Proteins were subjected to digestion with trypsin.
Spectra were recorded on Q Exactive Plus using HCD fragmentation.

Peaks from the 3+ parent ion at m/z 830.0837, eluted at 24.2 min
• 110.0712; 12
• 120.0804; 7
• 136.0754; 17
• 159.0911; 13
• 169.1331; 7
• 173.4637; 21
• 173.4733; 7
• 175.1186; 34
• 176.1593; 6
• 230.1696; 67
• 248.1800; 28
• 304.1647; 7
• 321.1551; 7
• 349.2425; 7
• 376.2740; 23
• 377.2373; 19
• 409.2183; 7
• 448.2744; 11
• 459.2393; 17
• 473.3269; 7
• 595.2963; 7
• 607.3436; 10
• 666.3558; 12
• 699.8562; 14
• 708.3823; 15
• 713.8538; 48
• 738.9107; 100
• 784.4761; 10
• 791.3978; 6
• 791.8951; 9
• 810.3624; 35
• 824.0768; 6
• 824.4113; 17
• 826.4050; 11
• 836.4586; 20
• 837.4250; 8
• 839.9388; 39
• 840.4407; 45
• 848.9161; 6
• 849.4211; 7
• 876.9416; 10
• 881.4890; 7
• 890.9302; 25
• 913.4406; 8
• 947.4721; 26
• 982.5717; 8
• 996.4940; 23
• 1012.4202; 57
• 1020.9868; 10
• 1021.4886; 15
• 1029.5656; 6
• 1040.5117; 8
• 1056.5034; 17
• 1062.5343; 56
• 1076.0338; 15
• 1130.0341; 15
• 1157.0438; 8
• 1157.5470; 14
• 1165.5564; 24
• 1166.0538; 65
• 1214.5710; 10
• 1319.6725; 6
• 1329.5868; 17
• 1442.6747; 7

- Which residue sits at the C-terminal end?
  R, that is, arginine.

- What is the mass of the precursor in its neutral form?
  Subtract 1.00728 from the m/z and multiply the result by 3: 2487.229 Da.

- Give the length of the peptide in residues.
  17 residues.

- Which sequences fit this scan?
  (+229.16)-FASC(+57.02)DSN(+0.98)GK(+229.16)PQELWAYR
Confidence: 99%

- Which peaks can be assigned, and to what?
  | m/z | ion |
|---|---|
| 120.08 | immonium F |
| 136.08 | immonium Y |
| 159.09 | immonium W |
| 175.12 | y1 |
| 230.17 | tag ion |
| 321.16 | y2-NH3 |
| 349.24 | a1 |
| 377.24 | b1 |
| 409.22 | y3 |
| 448.27 | b2 |
| 595.30 | y4 |
| 708.38 | y5 |
| 713.85 | b9^2 |
| 738.91 | y10^2 |
| 810.36 | b5 |
| 824.08 | prec-H2O^3 |
| 824.41 | prec-NH3^3 |
| 826.41 | b11^2 |
| 837.43 | y6 |
| 839.94 | y12^2 |
| 840.44 | y12^2 M+1 |
| 890.93 | b12^2 |
| 947.47 | b13^2 |
| 1012.42 | b7 |
| 1020.99 | y15^2 |
| 1021.49 | y15^2 M+1 |
| 1040.51 | b14^2 |
| 1056.50 | y16^2 |
| 1062.53 | y8 |
| 1076.03 | b15^2 |

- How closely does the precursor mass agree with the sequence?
  The calculated m/z comes out at 830.0826, for an error of +1.4 ppm.

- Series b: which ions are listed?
  b1, b2, b5, b7, b9, b11, b12, b13, b14 and b15.

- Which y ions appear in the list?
  y1, y3, y4, y5, y6, y8, y10, y12, y15 and y16.